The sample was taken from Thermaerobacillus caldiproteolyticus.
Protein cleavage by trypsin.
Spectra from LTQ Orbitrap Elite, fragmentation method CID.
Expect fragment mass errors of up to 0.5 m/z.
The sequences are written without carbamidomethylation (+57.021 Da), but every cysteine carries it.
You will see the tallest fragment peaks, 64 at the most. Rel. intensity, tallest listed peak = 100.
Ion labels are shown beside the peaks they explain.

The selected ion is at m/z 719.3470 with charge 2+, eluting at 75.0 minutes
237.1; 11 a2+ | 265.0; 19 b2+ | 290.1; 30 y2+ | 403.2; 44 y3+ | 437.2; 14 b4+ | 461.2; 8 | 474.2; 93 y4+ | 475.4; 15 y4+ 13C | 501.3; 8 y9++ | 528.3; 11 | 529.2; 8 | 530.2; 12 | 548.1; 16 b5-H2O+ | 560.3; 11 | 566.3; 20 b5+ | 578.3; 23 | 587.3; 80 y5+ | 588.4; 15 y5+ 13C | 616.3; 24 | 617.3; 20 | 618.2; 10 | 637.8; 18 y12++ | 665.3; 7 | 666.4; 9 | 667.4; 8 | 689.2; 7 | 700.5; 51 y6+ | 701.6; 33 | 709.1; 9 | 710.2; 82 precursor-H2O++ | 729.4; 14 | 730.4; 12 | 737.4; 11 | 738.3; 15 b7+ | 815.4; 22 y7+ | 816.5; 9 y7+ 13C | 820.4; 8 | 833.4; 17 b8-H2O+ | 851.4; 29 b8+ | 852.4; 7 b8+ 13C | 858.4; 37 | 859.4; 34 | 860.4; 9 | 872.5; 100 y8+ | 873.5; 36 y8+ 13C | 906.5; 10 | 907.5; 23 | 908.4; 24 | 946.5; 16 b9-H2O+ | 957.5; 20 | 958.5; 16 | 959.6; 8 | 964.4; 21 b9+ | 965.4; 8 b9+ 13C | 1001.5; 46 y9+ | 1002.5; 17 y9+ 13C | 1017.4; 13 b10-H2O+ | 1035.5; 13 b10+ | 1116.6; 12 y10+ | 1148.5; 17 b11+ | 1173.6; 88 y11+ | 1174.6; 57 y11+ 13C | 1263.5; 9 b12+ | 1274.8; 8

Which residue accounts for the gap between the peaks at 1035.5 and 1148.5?
Here the gap is 113.0, a match for leucine or isoleucine (L/I) with its residue mass of 113.1.

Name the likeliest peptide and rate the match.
{"YTGDEGDILAIDR": "99%"}